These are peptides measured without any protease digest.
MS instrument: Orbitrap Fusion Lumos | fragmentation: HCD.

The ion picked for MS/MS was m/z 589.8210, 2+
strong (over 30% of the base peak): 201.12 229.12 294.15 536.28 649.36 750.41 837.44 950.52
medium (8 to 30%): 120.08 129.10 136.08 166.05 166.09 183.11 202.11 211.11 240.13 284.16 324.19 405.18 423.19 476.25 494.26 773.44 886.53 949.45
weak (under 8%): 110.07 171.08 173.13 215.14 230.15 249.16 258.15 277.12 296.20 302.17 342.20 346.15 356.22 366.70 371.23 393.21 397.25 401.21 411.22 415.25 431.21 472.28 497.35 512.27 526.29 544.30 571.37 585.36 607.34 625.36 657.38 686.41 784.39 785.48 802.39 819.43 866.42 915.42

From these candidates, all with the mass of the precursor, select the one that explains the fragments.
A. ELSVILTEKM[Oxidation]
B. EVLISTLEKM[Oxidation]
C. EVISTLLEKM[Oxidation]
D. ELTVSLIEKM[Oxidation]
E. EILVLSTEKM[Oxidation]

C - EVISTLLEKM[Oxidation]. Count the b and y ions that match: 4 for A, 8 for B, 10 for C, 5 for D and 4 for E.

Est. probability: 0.99
Ions assigned: 201.12 is a2, 837.44 is y7, 229.12 is b2, 950.52 is y8, 536.28 is y4, 294.15 is y2, 649.36 is y5, 750.41 is y6, 423.19 is y3, 211.11 is b2-H2O, 324.19 is b3-H2O, 773.44 is y7-CH4SO, 886.53 is y8-CH4SO, 166.05 is y1, 240.13 is internal EK-H2O, 405.18 is y3-H2O, 284.16 is internal IST-H2O, 819.43 is y7-H2O, 415.25 is internal ISTL, 342.20 is b3, 585.36 is y5-CH4SO, 411.22 is b4-H2O, 686.41 is y6-CH4SO, 302.17 is internal IST, 215.14 is internal TL, 258.15 is internal EK, 277.12 is y2-NH3, 356.22 is internal LLE, 230.15 is y2-CH4SO, 371.23 is internal LEK, 512.27 is b5-H2O, 366.70 is y6-H2O++, 625.36 is b6-H2O, 472.28 is y4-CH4SO